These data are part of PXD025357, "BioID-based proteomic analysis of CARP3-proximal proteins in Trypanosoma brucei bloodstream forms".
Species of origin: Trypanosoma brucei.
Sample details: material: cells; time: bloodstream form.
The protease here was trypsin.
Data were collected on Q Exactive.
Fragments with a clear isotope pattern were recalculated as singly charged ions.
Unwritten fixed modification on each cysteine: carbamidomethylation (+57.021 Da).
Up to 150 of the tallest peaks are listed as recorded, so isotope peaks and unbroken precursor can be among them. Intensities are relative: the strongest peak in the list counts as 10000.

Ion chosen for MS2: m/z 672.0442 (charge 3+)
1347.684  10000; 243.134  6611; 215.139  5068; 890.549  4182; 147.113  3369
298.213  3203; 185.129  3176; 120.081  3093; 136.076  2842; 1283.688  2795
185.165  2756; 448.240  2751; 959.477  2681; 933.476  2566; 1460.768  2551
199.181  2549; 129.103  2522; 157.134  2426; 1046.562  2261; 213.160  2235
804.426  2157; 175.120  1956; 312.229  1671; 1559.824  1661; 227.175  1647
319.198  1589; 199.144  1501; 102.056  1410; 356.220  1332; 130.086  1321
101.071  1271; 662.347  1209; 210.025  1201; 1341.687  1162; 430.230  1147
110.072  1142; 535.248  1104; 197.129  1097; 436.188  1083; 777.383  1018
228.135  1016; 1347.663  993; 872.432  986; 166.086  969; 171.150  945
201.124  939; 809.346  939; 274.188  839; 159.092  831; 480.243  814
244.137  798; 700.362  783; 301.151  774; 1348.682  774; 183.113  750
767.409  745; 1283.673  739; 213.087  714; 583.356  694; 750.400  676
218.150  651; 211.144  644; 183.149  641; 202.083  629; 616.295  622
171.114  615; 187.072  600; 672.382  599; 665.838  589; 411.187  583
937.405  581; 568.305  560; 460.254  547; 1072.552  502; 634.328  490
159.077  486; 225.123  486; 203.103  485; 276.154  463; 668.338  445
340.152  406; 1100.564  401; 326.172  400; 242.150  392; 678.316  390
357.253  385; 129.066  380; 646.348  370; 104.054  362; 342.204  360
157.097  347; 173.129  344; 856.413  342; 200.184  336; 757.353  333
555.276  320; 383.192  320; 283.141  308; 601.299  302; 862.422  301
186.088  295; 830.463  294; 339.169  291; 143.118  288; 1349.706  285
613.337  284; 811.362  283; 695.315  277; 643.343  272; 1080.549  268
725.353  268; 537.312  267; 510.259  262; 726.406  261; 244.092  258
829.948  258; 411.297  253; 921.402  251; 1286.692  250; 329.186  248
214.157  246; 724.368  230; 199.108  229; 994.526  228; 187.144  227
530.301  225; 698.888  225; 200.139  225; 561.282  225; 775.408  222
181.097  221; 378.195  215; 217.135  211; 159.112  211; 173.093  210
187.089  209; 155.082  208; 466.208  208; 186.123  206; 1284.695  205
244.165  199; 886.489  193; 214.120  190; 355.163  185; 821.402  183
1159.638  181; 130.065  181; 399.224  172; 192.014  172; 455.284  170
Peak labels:
| m/z | ion |
|---|---|
| 147.113 | y1 |
| 276.154 | y2 |
| 750.400 | y6 |
| 568.305 | y10^2 |
| 1347.684 | y12 |
| 1460.768 | y13 |
| 1559.824 | y14 |
| 829.948 | y15^2 |
| 886.489 | y16^2 |
| 243.134 | b2 |
| 356.220 | b3 |
| 455.284 | b4 |
| 129.103 | y1-18 |
| 130.086 | y1-17 |
| 1046.562 | y9-18 |
| 1283.688 | y12-64 |
| 665.838 | y12-17^2 |
| 225.123 | b2-18 |
| 215.139 | a2 |
| 312.229 | LVV internal |
| 326.172 | LPD internal |
| 342.204 | ELV internal |
| 355.163 | PDAA internal |
| 102.056 | imm E |
| 104.054 | imm M |
| 244.137 | b2 13C |
| 1284.695 | y12-64 13C |
| 1348.682 | y12 13C |
Interpretation: LELVVLPDAADKLM[Oxidation]LTEK
Certainty: near certain, 99%
Modifications: oxidation on M14
Chemical formula: C90H156N20O29S
Mass error: +2.0 ppm
Matched intensity: 34%
From protein: Expression site-associated gene 5 (ESAG5) protein (Tb427.BES98.3, B3GVJ4)
Order not shown by the fragments: L1-E2, P7-D8, A9-K12, L13-T16